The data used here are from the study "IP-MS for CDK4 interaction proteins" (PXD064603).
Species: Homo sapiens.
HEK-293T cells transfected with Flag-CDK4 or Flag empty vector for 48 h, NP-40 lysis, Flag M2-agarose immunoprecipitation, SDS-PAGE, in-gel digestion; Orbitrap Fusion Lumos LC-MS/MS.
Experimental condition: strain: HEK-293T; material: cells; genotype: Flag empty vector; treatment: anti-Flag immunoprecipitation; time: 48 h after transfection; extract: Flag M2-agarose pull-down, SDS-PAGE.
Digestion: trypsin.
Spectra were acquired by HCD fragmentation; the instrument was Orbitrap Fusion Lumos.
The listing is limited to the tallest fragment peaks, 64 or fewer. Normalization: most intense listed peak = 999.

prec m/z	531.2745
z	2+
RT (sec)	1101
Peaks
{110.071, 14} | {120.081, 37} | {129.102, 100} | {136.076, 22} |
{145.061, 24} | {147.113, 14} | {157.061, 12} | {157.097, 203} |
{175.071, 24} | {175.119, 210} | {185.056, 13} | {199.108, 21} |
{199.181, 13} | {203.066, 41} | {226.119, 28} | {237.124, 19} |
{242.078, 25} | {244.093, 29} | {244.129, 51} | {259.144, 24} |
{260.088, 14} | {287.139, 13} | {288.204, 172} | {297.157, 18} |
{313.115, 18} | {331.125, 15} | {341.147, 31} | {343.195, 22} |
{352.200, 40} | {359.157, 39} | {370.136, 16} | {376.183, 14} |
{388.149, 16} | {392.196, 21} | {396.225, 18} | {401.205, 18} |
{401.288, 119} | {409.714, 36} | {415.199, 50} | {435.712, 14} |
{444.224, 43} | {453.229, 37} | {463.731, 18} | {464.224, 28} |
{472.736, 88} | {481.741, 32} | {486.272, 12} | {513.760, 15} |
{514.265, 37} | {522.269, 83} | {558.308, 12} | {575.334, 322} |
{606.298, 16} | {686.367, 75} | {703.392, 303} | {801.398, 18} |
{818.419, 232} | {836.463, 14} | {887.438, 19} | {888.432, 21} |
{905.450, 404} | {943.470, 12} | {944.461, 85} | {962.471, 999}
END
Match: VGSQC(+57.02)LELR
Assignment confidence: 98%
Other candidates: none found
Mods: carbamidomethylation on C5; Mass error: +0.9 ppm; Explained intensity: 63%; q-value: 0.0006; Precursor neutral mass: 1060.534 Da; Residues whose order the peaks leave open: Q4-E7
Peak identities:
175.12 → y1+
288.20 → y2+
818.42 → y6+
409.71 → y6++
905.45 → y7+
453.23 → y7++
962.47 → y8+
481.74 → y8++
157.10 → b2+
244.13 → b3+
801.40 → y6-NH3+
401.21 → y6-NH3++
888.43 → y7-NH3+
444.22 → y7-H2O++
944.46 → y8-H2O+
472.74 → y8-H2O++
226.12 → b3-H2O+
129.10 → a2+
522.27 → precursor-H2O++
145.06 → int(GS)